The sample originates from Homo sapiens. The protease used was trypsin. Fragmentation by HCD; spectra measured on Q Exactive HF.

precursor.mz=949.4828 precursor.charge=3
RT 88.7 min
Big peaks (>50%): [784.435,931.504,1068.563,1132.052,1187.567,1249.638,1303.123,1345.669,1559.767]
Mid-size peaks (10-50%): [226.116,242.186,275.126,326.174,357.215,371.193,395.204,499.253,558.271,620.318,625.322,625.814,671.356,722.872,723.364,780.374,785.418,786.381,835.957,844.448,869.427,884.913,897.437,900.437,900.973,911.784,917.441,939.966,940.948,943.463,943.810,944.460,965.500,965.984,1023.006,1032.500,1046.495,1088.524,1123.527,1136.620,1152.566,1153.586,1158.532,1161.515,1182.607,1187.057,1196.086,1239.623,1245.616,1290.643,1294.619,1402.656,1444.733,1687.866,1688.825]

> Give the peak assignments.
  1303.12 y21^2
  931.50 y7
  1132.05 y18^2
  784.44 y6
  1187.57 y19-17^2
  1559.77 y12
  1345.67 y10
  1068.56 y8
  1182.61 y9
  1245.62 y20^2
  671.36 y5
  1196.09 y19^2
  1088.52 b18^2
  357.22 b3
  558.27 y4
  911.78 y22^3
  1444.73 y11
  965.50 y15^2
  943.81 precursor-17^3
  242.19 b2
  844.45 y13^2
  1294.62 y21-17^2
  722.87 y11^2
  1046.50 b9
  395.20 y3
  1023.01 y16^2
  1687.87 y13
  917.44 b8
  900.97 y14^2
  1123.53 y18-17^2
  943.46 precursor-18^3
  1187.06 y19-18^2
  780.37 y12^2

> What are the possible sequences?
LKDVQSMDELKDVYNHFLLYYGR (high, 99%)